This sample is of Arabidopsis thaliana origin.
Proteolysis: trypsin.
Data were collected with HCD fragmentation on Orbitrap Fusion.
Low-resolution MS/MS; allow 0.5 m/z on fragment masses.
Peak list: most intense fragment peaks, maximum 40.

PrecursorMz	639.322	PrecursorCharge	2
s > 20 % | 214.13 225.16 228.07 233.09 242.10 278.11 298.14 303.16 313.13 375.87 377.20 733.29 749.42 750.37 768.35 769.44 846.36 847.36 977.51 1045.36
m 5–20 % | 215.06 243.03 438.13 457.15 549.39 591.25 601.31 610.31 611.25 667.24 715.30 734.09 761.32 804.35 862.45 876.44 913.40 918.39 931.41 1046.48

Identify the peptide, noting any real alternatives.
{"LQAPAEGTYNLT": 0.99}

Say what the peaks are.
m/z 233.09: y2
m/z 611.25: y5
m/z 242.10: b2
m/z 313.13: b3
m/z 610.31: b6
m/z 667.24: b7
m/z 768.35: b8
m/z 931.41: b9
m/z 1045.36: b10
m/z 225.16: b2-NH3
m/z 750.37: b8-H2O
m/z 913.40: b9-H2O
m/z 214.13: a2
m/z 1046.48: b10 M+1

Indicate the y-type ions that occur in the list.
y2 and y5.

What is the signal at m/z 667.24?
The peak at m/z 667.24 is the ion b7, which here means the first 7 residues (LQAPAEG), charge 1+.